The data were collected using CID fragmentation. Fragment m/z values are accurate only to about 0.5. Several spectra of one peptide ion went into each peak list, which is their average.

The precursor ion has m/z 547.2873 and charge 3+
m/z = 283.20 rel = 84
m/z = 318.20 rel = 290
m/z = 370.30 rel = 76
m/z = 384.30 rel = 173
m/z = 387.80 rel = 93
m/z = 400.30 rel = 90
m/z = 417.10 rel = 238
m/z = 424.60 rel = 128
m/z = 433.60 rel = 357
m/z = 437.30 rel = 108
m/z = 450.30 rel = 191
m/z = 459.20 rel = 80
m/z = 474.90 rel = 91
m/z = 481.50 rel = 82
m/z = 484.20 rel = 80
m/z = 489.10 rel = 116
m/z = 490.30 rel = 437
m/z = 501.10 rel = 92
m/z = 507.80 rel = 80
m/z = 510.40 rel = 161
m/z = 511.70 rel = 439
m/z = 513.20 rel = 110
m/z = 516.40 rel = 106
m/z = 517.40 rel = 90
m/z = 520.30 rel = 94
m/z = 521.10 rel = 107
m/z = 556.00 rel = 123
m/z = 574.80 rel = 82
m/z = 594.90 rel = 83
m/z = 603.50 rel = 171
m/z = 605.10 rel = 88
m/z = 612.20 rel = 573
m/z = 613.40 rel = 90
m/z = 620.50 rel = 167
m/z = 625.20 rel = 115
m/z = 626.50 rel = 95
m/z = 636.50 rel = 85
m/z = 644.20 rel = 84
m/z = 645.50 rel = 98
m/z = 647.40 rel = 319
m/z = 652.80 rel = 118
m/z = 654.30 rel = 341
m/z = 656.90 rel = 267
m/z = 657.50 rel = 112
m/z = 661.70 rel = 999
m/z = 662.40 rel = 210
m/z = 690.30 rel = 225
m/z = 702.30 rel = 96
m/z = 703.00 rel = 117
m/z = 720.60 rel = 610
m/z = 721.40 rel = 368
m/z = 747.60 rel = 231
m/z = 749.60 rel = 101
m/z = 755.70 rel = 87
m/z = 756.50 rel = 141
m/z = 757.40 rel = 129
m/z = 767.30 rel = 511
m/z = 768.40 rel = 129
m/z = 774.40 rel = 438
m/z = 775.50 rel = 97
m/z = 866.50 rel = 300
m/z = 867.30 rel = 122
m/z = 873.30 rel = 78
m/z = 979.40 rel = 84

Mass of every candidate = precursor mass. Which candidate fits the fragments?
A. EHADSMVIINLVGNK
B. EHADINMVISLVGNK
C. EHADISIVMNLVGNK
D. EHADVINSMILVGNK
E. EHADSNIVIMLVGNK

It's E: EHADSNIVIMLVGNK.

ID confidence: 0.99
Ion assignments: 318.20 y3; 417.10 y4; 774.40 y7; 387.80 y7++; 873.30 y8; 437.30 y8++; 654.30 b6; 767.30 b7; 384.30 b7++; 866.50 b8; 433.60 b8++; 979.40 b9; 490.30 b9++; 556.00 b10++; 612.20 b11++; 690.30 b13++; 661.70 b12++ or y6; 768.40 b7 13C; 775.50 y7 13C